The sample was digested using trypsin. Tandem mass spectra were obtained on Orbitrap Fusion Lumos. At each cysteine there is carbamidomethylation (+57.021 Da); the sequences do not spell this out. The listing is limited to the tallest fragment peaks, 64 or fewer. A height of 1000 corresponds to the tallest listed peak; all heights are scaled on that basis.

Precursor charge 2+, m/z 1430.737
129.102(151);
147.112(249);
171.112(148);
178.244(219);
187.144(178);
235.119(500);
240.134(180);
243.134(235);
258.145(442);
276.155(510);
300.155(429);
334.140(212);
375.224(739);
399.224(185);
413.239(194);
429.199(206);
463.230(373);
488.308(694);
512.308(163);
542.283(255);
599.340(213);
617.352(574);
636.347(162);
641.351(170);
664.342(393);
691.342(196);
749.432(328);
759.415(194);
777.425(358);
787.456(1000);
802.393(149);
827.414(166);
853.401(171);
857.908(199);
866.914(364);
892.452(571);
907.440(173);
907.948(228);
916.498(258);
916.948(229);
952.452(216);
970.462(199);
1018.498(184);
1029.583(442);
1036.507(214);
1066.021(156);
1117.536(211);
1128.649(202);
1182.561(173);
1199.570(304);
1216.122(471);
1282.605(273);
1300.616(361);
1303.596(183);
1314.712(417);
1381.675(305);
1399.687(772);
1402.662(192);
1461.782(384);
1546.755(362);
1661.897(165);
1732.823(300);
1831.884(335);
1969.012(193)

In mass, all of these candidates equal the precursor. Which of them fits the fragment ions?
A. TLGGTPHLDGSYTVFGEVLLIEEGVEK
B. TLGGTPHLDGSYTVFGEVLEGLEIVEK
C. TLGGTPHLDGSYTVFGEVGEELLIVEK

Answer: B

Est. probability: 0.99
Fragment matches: 129.102 = y1-H2O, 147.112 = y1, 171.112 = int. LG, 187.144 = a2, 235.119 = int. PH, 243.134 = int. LE, 258.145 = y2-H2O, 276.155 = y2, 300.155 = int. LEG, 334.140 = int. FGE, 375.224 = y3, 399.224 = int. GEVL, 413.239 = int. LEGL, 429.199 = int. EGLE, 463.230 = int. PHLD, 488.308 = y4, 599.340 = y5-H2O, 617.352 = y5, 636.347 = a7, 664.342 = b7, 691.342 = b14-H2O++, 749.432 = a8, 759.415 = b8-H2O, 777.425 = b8, 787.456 = y7, 802.393 = b16++, 857.908 = b17-H2O++, 866.914 = b17++, 892.452 = b9, 907.440 = b18-H2O++, 907.948 = b18-H2O++ isotope, 916.498 = y8, 1018.498 = b11-H2O, 1029.583 = y9, 1036.507 = b11, 1066.021 = b21++, 1128.649 = y10, 1199.570 = b12, 1216.122 = y22++, 1282.605 = b13-H2O, 1300.616 = b13, 1314.712 = y12, 1381.675 = b14-H2O, 1399.687 = b14, 1461.782 = y13, 1546.755 = b15, 1661.897 = y15, 1732.823 = b17, 1831.884 = b18, 1969.012 = y18